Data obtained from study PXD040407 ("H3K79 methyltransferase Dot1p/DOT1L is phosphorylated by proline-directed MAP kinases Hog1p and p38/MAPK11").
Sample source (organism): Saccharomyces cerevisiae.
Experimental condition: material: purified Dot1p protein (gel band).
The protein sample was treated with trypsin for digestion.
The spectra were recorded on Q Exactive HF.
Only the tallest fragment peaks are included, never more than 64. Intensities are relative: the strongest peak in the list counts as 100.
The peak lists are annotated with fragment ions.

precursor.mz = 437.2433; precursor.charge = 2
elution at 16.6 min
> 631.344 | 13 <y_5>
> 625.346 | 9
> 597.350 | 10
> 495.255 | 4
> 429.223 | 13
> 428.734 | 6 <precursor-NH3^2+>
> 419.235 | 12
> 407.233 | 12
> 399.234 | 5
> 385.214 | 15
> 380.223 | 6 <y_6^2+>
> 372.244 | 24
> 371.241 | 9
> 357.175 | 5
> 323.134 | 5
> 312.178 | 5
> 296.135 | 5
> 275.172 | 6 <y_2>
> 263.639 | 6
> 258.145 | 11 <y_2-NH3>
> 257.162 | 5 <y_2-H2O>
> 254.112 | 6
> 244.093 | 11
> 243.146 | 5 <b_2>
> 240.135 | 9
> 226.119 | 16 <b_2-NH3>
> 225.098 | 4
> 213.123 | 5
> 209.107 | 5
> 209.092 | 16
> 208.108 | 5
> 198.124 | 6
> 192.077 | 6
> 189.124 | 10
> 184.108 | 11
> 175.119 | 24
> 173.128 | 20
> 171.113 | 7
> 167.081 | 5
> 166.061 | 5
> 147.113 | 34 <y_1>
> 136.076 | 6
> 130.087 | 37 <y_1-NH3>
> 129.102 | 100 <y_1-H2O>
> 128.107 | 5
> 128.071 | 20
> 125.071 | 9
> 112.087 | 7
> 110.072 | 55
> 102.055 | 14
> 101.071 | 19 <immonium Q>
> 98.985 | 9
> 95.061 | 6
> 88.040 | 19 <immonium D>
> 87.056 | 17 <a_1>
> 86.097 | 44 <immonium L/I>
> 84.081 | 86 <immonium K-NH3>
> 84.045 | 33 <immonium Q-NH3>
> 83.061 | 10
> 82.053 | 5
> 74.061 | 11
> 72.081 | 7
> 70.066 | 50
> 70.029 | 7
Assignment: NKDQLQK
Est. probability: 95%
Other possibilities: nothing close
Mods: none; Theoretical neutral mass: 872.4716 Da; Precursor mass error: +0.5 ppm; Cleavages seen: 4 of 6; Neutral mass: 872.472 Da; Residues the ladder does not order: D3-L5